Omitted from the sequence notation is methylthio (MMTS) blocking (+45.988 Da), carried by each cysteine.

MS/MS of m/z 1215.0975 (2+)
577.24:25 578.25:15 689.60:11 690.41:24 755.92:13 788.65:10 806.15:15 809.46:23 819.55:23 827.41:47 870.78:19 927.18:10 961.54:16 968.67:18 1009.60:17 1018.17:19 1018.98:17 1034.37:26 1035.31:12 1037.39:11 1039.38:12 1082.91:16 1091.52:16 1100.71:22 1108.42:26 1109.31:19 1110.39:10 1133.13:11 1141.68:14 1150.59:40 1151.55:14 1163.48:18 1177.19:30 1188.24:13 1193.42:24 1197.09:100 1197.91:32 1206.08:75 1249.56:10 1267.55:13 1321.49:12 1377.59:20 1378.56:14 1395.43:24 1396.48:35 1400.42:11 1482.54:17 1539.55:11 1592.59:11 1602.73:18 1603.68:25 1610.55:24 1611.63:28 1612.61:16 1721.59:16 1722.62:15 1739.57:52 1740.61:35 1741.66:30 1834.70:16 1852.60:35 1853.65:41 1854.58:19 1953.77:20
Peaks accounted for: precursor-H2O 2+ (1206.08), b16 (1739.57), b6 (827.41), b17 isotope (1853.65), y21 2+ (1150.59), b17 (1852.60), b16 isotope (1740.61), b15 isotope (1611.63), y10 (1034.37), b9 (1108.42), y5 (577.24), b15 (1610.55), y6 (690.41), b12 (1395.43), y7 (819.55), b12-H2O (1377.59), b18 (1953.77), b9 isotope (1109.31), y16 (1602.73), y11 (1163.48), b13 (1482.54), b17-H2O (1834.70), b16-H2O (1721.59), b9-NH3 or b20 2+ (1091.52), y18 2+ (961.54), b12-H2O isotope (1378.56), y10 isotope (1035.31), y13 (1321.49), b8 (1037.39), b15-H2O (1592.59), b14 (1539.55), b11-NH3 (1249.56)
Ranking:
1. ETYNYRPLASAESGAEITVETK | 99%
PTMs: none
Elemental formula: C105H165N27O39
Theoretical neutral mass: 2428.1758 Da
Explained intensity: 55%
Cleavages seen: 13 of 21
Observed mass: 2428.180 Da
Order not shown by the fragments: T2-N4, Y5-R6, P7-L8, S10-A11, V19-K22

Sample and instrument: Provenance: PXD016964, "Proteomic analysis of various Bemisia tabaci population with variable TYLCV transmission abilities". The sample originates from Bemisia tabaci. Sample conditions: material: whole adult insects; medium: cotton seedlings. Cleavage enzyme: trypsin. Mass spectrometer: LTQ Orbitrap Velos. Fragment masses are of low resolution, good to about 0.5 m/z.